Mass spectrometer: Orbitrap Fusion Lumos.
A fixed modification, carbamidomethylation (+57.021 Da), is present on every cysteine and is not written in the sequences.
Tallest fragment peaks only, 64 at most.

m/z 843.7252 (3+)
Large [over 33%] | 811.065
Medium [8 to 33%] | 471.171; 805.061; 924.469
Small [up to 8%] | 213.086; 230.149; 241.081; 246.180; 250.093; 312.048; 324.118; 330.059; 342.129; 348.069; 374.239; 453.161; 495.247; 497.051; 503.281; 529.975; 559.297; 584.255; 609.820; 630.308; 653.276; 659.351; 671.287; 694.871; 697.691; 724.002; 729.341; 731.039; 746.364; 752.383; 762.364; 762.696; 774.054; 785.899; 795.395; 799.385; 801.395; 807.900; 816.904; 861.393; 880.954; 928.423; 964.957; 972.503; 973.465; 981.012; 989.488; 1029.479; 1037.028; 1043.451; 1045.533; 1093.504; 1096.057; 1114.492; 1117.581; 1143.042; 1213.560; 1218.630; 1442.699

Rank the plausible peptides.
{"(ac)-S(ph)ETELSKEDAVTKKDNEEQVK": 0.90, "(ac)-SET(ph)ELSKEDAVTKKDNEEQVK": 0.05}
Same sequence; the site is what is uncertain.

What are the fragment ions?
230.149 -> int TK, 241.081 -> b2-H3PO4, 246.180 -> y2, 342.129 -> b3-H3PO4, 374.239 -> y3, 471.171 -> b4-H3PO4, 495.247 -> y8++, 503.281 -> y4, 559.297 -> y9++, 584.255 -> b5-H3PO4, 609.820 -> y10++, 659.351 -> y11++, 671.287 -> b6-H3PO4, 694.871 -> y12++, 729.341 -> y6-NH3, 731.039 -> y19+++, 746.364 -> y6, 752.383 -> y13++, 774.054 -> y20+++, 785.899 -> b14-H3PO4++, 799.385 -> b7-H3PO4, 807.900 -> y14-H2O++, 811.065 -> prec-H3PO4+++, 816.904 -> y14++, 861.393 -> y7, 880.954 -> y15++, 924.469 -> y16++, 928.423 -> b8-H3PO4, 964.957 -> b17-H3PO4++, 972.503 -> y17-NH3++, 981.012 -> y17++, 989.488 -> y8, 1029.479 -> b18-H3PO4++, 1037.028 -> y18-NH3++, 1043.451 -> b9-H3PO4, 1045.533 -> y18++, 1093.504 -> b19-H3PO4++, 1096.057 -> y19++, 1114.492 -> b10-H3PO4, 1117.581 -> y9, 1143.042 -> b20-H3PO4++, 1213.560 -> b11-H3PO4, 1218.630 -> y10, 1442.699 -> b13-H3PO4